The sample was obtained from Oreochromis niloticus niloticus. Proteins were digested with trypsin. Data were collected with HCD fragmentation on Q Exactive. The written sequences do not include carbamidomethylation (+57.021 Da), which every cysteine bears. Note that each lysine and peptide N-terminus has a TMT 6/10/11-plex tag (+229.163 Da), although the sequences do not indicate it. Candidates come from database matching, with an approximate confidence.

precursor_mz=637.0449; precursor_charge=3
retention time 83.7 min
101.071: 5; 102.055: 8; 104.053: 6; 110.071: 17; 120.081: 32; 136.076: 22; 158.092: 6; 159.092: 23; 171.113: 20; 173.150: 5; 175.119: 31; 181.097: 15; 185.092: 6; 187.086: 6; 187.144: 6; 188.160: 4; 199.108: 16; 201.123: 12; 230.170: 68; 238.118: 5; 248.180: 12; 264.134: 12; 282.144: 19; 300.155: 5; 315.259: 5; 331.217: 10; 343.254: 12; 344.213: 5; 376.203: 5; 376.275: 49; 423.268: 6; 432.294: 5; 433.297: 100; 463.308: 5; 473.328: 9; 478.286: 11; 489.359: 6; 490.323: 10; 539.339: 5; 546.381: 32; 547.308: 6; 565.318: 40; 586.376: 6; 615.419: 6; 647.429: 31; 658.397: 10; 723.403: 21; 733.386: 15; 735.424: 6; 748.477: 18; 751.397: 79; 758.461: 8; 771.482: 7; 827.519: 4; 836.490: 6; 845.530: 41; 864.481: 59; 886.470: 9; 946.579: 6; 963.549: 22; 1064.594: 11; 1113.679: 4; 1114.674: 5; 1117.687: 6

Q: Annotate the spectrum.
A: y1+ (376.275) | y2+ (433.297) | y3+ (546.381) | y4+ (647.429) | y5+ (748.477) | y6+ (845.530) | y6++ (423.268) | y7+ (946.579) | b1+ (331.217) | b2+ (478.286) | b3+ (565.318) | b4+ (751.397) | b5+ (864.481) | b6+ (963.549) | b7+ (1064.594) | y6-H2O+ (827.519) | b3-H2O+ (547.308) | b4-H2O+ (733.386) | a4+ (723.403) | a5+ (836.490) | LG internal (171.113) | TP-H2O internal (181.097) | TP internal (199.108) | VT internal (201.123) | TPT-H2O internal (282.144) | TPT internal (300.155) | F immonium (120.081) | W immonium (159.092) | whole tag (230.170)

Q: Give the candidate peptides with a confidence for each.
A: TFSWIVTPTTLGK, near certain